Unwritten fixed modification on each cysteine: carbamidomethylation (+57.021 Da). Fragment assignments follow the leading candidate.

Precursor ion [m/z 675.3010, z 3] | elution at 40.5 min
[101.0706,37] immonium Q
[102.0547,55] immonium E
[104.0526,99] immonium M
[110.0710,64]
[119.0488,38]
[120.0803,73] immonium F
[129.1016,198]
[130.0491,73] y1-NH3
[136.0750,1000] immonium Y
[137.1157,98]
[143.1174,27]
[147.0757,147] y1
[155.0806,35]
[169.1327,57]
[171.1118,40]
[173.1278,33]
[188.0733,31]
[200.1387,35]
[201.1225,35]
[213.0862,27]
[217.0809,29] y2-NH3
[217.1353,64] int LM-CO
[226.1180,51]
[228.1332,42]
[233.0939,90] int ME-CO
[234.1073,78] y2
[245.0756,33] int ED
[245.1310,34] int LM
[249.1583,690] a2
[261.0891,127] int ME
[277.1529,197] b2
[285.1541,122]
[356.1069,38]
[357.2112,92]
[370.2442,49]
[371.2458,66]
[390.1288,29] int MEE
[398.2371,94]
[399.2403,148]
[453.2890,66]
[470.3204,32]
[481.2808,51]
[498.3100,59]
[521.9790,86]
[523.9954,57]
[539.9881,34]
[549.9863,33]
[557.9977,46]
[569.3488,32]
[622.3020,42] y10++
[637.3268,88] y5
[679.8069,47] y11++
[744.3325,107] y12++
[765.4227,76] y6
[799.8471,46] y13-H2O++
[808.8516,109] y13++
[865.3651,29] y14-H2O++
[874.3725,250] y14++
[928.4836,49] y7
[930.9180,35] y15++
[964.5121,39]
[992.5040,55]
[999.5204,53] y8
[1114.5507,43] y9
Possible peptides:
1. YLMEEDEDAYKKQFSQ (very high)
Calculated monoisotopic mass: 2022.8881 Da; Precursor error: -3.4 ppm; Intensity explained: 66%; Bond coverage: 13 of 15; Protein match: Large ribosomal subunit protein uL18 (RPL5, P46777); Species: Homo sapiens

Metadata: The sample was taken from Homo sapiens. Sample details: material: cell lysate; method: SILAC, Q Exactive; silac pair: MCF-10A vs MCF-7. Fragmentation technique: HCD.